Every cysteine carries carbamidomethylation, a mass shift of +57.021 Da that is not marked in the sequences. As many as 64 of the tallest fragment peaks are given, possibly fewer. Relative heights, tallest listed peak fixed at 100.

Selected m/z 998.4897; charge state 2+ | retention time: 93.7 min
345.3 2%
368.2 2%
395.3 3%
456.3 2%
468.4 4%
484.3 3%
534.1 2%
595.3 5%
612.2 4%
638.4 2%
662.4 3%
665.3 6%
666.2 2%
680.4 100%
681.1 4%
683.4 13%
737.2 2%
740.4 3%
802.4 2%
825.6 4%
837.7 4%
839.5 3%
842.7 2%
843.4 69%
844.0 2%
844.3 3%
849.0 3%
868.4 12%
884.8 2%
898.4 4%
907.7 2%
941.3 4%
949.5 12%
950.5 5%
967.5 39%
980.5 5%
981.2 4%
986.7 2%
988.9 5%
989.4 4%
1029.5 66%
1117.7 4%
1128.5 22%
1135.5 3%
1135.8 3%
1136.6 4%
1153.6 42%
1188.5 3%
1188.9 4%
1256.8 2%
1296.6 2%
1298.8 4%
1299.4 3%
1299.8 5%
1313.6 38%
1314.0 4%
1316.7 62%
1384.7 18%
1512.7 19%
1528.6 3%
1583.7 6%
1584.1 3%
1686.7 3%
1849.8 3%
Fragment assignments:
468.4: y4
680.4: y6
843.4: y7
1029.5: y8
1128.5: y9
1256.8: y10
1313.6: y11
1384.7: y12
1512.7: y13
849.0: y15++
898.4: y16++
484.3: b5
612.2: b6
683.4: b7
740.4: b8
868.4: b9
967.5: b10
1153.6: b11
1316.7: b12
1528.6: b14
1849.8: b17
662.4: y6-H2O
1296.6: y11-NH3
395.3: b4-H2O
595.3: b6-NH3
665.3: b7-H2O
949.5: b10-H2O
1136.6: b11-NH3
1298.8: b12-H2O
1299.8: b12-NH3
456.3: a5
666.2: b7-H2O isotope
Putative peptide: EAVLAQAGQVWYPDSAYK, very high
Chemical formula: C92H134N22O28
Monoisotopic mass: 1994.9738 Da
Error: -4.5 ppm
Explained intensity: 85%
Organism: Prymnesium parvum
Precursor neutral mass: 1994.965 Da

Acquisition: Source organism: Prymnesium parvum. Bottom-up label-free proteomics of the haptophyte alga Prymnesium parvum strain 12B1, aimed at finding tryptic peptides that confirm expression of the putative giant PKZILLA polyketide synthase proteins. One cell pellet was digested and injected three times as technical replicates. Sample details: strain: 12B1; material: lyophilized cell pellet; extract: tryptic peptides (urea/SDS lysate). The proteins underwent trypsin digestion. Measured on Orbitrap Fusion (CID). The fragment scans are low resolution (about ±0.5 m/z).